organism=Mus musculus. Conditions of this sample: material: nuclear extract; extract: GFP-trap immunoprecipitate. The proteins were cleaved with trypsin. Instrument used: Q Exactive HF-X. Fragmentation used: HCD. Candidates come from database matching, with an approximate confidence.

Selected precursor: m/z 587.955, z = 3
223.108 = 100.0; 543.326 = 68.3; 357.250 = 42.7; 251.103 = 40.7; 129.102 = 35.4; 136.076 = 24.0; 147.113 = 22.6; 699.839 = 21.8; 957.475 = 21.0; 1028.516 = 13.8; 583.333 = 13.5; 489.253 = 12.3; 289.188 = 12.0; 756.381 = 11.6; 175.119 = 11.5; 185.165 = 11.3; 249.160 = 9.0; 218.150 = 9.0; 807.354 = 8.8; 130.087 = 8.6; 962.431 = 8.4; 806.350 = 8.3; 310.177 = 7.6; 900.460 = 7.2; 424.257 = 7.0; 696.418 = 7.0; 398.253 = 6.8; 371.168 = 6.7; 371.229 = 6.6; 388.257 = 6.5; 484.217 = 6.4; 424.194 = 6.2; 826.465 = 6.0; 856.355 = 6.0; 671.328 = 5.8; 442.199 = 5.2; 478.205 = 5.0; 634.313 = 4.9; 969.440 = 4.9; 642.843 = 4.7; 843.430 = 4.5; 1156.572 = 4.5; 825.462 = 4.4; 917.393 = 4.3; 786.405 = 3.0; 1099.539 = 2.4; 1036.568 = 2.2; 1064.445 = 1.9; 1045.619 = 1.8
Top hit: SYLGGGAGAAGGGGADPGNKK (99%)
Modified residues: none; Chemical formula: C73H116N24O27; Calculated monoisotopic mass: 1760.8442 Da; Cleavages seen: 12 of 20; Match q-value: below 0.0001; Source protein: Transcriptional repressor protein YY1 (Yy1, Q00899); Protein positions: 184-204; Protein's organism: Mus musculus; Precursor neutral mass: 1760.843 Da
Peak identities:
y1-H2O	129.102
y1-NH3	130.087
imm(Y)	136.076
y1	147.113
a2	223.108
b2	251.103
y5	543.326
y17++	671.328
y18++	699.839
y19++	756.381
y8	786.405
y9	843.430
y10	900.460
y11	957.475
y12	1028.516
y13	1099.539
y14	1156.572